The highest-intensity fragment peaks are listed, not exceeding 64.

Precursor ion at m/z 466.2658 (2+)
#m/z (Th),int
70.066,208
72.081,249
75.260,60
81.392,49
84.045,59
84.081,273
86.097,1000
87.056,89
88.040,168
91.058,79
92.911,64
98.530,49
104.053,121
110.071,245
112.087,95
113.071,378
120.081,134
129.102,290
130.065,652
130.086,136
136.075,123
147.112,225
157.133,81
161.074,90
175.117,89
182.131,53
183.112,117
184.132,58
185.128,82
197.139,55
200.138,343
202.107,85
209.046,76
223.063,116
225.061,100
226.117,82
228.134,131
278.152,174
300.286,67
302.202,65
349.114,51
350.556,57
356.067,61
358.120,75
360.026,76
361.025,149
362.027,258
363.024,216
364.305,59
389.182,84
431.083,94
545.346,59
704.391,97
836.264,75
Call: NLALLEMK (0.85)
Modifications: none
Molecular formula: C41H74N10O12S
Calculated mass: 930.5208 Da
Precursor error: -4.1 ppm
Cleavages seen: 3 of 7
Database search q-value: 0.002
Taxon: Nitrospira moscoviensis
Observed mass: 930.517 Da
What each peak is:
ion	m/z
y1	147.112
y2	278.152
y6	704.391
b2	228.134
y1-H2O	129.102
y1-NH3	130.086
y3-H2O	389.182
a1	87.056
a2	200.138
imm E-H2O	84.045
imm K-NH3	84.081
imm L/I	86.097
imm M	104.053

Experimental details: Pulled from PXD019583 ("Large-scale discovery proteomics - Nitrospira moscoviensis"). Material from Nitrospira moscoviensis was analysed. Recorded for this sample: run type: fraction series; strain: M-1; genome: NZ_CP011801.1; material: cells; medium: NOB mineral salts medium with nitrite; setting: membrane bioreactor, steady state; extract: soluble protein fraction, high pH reversed-phase fractionated; fraction: high pH fraction 8. The sample was digested using trypsin. Spectra from Q Exactive.